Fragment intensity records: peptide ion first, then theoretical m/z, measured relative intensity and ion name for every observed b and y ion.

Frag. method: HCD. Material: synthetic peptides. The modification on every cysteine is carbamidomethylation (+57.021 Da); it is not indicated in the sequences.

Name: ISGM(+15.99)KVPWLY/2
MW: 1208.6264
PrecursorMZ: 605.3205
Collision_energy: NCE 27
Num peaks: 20
182.081 75 y1
201.123 38 b2
258.145 6 b3
295.165 56 y2
365.202 4 b7(2+)
405.180 5 b4
458.241 44 b8(2+)
481.245 3 y3
514.784 48 b9(2+)
533.275 7 b5
578.297 40 y4
632.344 56 b6
677.366 4 y5
729.396 9 b7
805.461 7 y6
915.476 100 b8
952.496 4 y7
1009.518 38 y8
1028.560 38 b9
1096.550 43 y9

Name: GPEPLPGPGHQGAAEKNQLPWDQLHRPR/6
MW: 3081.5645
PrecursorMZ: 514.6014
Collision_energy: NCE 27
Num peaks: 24
155.081 11 b2
175.119 3 y1
272.172 3 y2
283.169 1 y4(2+)
284.124 3 b3
402.216 6 y9(3+)
403.741 9 y6(2+)
461.254 1 y7(2+)
508.592 4 b16(3+)
554.294 2 y8(2+)
563.310 3 y13(3+)
602.820 48 y9(2+)
630.003 2 y15(3+)
648.335 100 b7
653.682 2 y16(3+)
659.362 7 y10(2+)
672.689 5 y17(3+)
715.375 4 y18(3+)
723.392 5 y11(2+)
780.413 9 y12(2+)
812.419 4 y21(3+)
831.427 2 y22(3+)
863.778 3 y23(3+)
1008.530 1 y17(2+)

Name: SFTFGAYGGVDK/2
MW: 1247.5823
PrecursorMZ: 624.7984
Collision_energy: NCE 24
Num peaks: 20
147.113 3 y1
235.108 42 b2
262.140 5 y2
336.155 30 b3
361.208 1 y3
418.230 3 y4
457.224 6 y9(2+)
475.251 15 y5
483.224 2 b4
507.748 19 y10(2+)
540.245 3 b5
581.282 2 y11(2+)
611.282 2 b6
638.314 25 y6
709.352 16 y7
766.373 100 y8
774.346 1 b7
913.441 64 y9
1014.489 81 y10
1102.484 1 b11

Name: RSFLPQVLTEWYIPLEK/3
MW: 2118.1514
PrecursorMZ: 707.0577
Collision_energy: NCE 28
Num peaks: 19
147.113 19 y1
276.155 6 y2
365.206 19 b6(2+)
414.740 34 b7(2+)
486.292 100 y4
504.293 32 b4
521.806 20 b9(2+)
599.376 29 y5
729.404 68 b6
762.440 35 y6
817.440 37 b13(2+)
828.473 55 b7
941.557 29 b8
948.519 46 y7
1042.604 64 b9
1077.562 17 y8
1171.647 28 b10
1178.609 30 y9
1291.693 9 y10

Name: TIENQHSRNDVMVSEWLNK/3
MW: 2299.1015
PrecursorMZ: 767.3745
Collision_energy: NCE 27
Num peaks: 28
147.113 19 y1
215.139 42 b2
261.156 32 y2
374.240 6 y3
483.741 5 b8(2+)
540.763 7 b9(2+)
560.319 19 y4
598.276 100 b10(2+)
647.810 68 b11(2+)
689.362 8 y5
713.331 52 b12(2+)
723.342 6 b6
745.875 11 y12(2+)
762.865 43 b13(2+)
776.394 39 y6
789.391 41 y13(2+)
806.381 9 b14(2+)
857.920 41 y14(2+)
870.902 28 b15(2+)
875.462 43 y7
921.949 11 y15(2+)
963.942 23 b16(2+)
978.971 39 y16(2+)
1006.503 52 y8
1020.484 21 b17(2+)
1043.492 100 y17(2+)
1077.505 7 b18(2+)
1105.571 18 y9

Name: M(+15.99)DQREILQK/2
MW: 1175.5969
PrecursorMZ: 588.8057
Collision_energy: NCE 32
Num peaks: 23
147.113 57 y1
263.070 5 b2
274.118 1 b4(2+)
275.171 34 y2
338.640 15 b5(2+)
388.255 24 y3
391.128 2 b3
393.745 1 y6(2+)
395.182 19 b6(2+)
451.724 10 b7(2+)
457.775 100 y7(2+)
501.340 7 y4
515.288 3 y8(2+)
515.753 4 b8(2+)
547.229 3 b4
630.382 2 y5
676.272 24 b5
786.483 4 y6
789.356 52 b6
902.440 68 b7
914.542 3 y7
1029.569 1 y8
1030.499 28 b8

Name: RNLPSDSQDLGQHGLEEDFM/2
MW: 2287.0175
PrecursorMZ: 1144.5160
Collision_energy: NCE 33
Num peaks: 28
271.151 9 b2
297.127 6 y2
384.235 26 b3
563.778 3 b10(2+)
568.320 4 b5
592.289 3 b11(2+)
656.318 2 b12(2+)
683.347 70 b6
724.847 28 b13(2+)
753.358 74 b14(2+)
770.379 6 b7
809.900 31 b15(2+)
874.422 49 b16(2+)
898.438 13 b8
938.943 29 b17(2+)
977.403 34 y8
996.456 100 b18(2+)
1013.465 79 b9
1069.990 19 b19(2+)
1126.549 26 b10
1162.483 11 y10
1183.570 18 b11
1275.567 13 y11
1311.629 51 b12
1390.594 5 y12
1448.688 22 b13
1505.709 3 b14
1605.685 4 y14

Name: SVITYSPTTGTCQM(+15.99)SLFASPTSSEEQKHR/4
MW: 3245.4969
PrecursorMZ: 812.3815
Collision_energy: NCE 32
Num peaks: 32
175.119 40 y1
187.108 69 b2
300.192 28 b3
312.178 28 y2
401.239 18 b4
564.303 18 b5
568.331 19 y4
599.794 100 y10(2+)
643.310 62 y11(2+)
651.335 14 b6
678.829 51 y12(2+)
697.374 11 y5
713.658 11 y18(3+)
752.363 72 y13(2+)
808.905 16 y14(2+)
826.417 13 y6
849.435 24 b8
852.421 48 y15(2+)
866.064 16 y23(3+)
913.449 22 y7
925.939 24 y16(2+)
949.429 9 y25(3+)
989.968 8 y17(2+)
1000.481 25 y8
1101.528 25 y9
1120.507 9 y19(2+)
1149.018 13 y20(2+)
1198.581 91 y10
1250.066 13 y22(2+)
1285.613 26 y11
1298.592 12 y23(2+)
1356.650 22 y12

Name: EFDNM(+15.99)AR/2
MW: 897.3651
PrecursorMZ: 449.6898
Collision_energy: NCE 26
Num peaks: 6
175.119 39 y1
246.156 72 y2
311.634 27 y5(2+)
385.169 21 y6(2+)
507.234 73 y4
622.261 100 y5

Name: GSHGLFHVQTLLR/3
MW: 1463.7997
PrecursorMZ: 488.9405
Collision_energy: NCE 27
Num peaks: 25
145.061 5 b2
175.119 20 y1
282.120 21 b3
288.203 6 y2
339.141 4 b4
365.235 11 y6(2+)
368.680 75 b7(2+)
401.287 8 y3
418.214 36 b8(2+)
433.764 18 y7(2+)
452.225 7 b5
482.243 18 b9(2+)
502.335 37 y4
507.298 16 y8(2+)
532.767 5 b10(2+)
563.840 8 y9(2+)
589.309 7 b11(2+)
592.351 100 y10(2+)
599.294 10 b6
630.393 64 y5
645.851 4 b12(2+)
660.880 18 y11(2+)
729.462 28 y6
736.353 16 b7
866.521 3 y7

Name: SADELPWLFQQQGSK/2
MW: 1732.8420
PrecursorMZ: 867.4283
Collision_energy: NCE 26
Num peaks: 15
159.076 2 b2
274.103 8 b3
291.166 3 y3
403.146 17 b4
516.230 13 b5
547.283 3 y5
609.817 22 y10(2+)
666.359 5 y11(2+)
675.342 4 y6
822.410 14 y7
935.495 11 y8
1059.515 3 b9
1121.574 6 y9
1218.627 100 y10
1331.711 4 y11

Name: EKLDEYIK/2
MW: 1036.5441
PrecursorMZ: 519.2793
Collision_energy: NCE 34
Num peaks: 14
147.113 61 y1
258.145 6 b2
260.197 33 y2
371.229 11 b3
423.260 20 y3
454.758 20 y7(2+)
486.256 4 b4
552.303 26 y4
615.298 3 b5
667.330 59 y5
778.362 4 b6
780.414 100 y6
891.446 1 b7
908.509 3 y7

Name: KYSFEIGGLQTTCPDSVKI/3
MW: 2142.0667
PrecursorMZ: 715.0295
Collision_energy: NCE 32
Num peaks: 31
132.102 7 y1
260.197 73 y2
292.166 10 b2
329.692 12 y6(2+)
359.265 7 y3
379.198 5 b3
384.700 2 b6(2+)
409.707 13 y7(2+)
413.211 10 b7(2+)
441.721 7 b8(2+)
446.297 20 y4
460.231 2 y8(2+)
498.263 5 b9(2+)
510.755 2 y9(2+)
526.266 8 b4
561.324 7 y5
574.784 2 y10(2+)
612.817 5 b11(2+)
655.309 33 b5
658.377 100 y6
663.340 1 b12(2+)
768.393 28 b6
818.408 40 y7
825.414 11 b7
882.436 79 b8
919.455 34 y8
995.520 38 b9
1020.503 44 y9
1123.578 11 b10
1148.562 8 y10
1325.674 2 b12